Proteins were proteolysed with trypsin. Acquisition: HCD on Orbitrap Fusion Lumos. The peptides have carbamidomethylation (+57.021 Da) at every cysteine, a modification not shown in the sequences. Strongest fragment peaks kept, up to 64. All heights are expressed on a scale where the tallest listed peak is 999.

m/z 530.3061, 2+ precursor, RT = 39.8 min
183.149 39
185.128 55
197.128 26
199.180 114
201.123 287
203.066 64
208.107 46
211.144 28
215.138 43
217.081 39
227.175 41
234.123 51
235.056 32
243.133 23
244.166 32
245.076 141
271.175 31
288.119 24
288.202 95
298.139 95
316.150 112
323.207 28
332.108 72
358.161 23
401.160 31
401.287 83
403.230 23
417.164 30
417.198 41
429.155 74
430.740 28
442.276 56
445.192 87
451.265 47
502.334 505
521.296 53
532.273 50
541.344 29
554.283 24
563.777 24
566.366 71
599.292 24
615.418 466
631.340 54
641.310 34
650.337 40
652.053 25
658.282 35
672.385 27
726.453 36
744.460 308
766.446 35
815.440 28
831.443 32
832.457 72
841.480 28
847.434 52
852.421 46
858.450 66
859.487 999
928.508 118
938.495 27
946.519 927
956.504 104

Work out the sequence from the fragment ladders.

A neutral mass of 1058.598 Da follows from the precursor at m/z 530.3061 with charge 2+.

With water plus a proton (19.018) as the starting point, the y ladder from the C-terminus reads:
y2 288.202: +269.184 = a gap that fits L/I + R (order open)
y3 401.287: +113.085 = L/I
y4 502.334: +101.047 = T
y5 615.418: +113.084 = L/I
y6 744.460: +129.042 = E
y7 859.487: +115.027 = D
y8 946.519: +87.032 = S
Whole peptide (MH+) minus the last y ion: 113.09 = L/I

b series, read from the N-terminus, starting from a proton (1.007):
b2 201.123: +200.116 = a gap that fits L/I + S, or T + V (order open)
b3 316.150: +115.027 = D
b4 445.192: +129.042 = E

Putting the steps together: LSDELTL[gap 269.184]. This is not a full sequence. Each L may be isoleucine.

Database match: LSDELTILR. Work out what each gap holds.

The gap of 269.184 is LR, calculated 269.185.
Whole peptide: calculated 1058.597 Da, measured 1058.598.

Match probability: 99%
Identified fragments: {"y2 +LR": 288.202, "y3 +I": 401.287, "y4 +T": 502.334, "y5 +L": 615.418, "y6 +E": 744.460, "y7 +D": 859.487, "y8 +S": 946.519, "b2 +LS": 201.123, "b3 +D": 316.150, "b4 +E": 445.192, "y2-NH3": 271.175, "y6-H2O": 726.453, "y7-H2O": 841.480, "y8-H2O": 928.508, "b3-H2O": 298.139, "b6-H2O": 641.310, "a4": 417.198, "prec-H2O 2+": 521.296, "int. LT-H2O": 197.128, "int. IL-CO": 199.180, "int. SD": 203.066, "int. LT": 215.138, "int. DE-CO": 217.081, "int. IL": 227.175, "int. EL": 243.133, "int. DE": 245.076, "int. SDE": 332.108, "int. DEL": 358.161}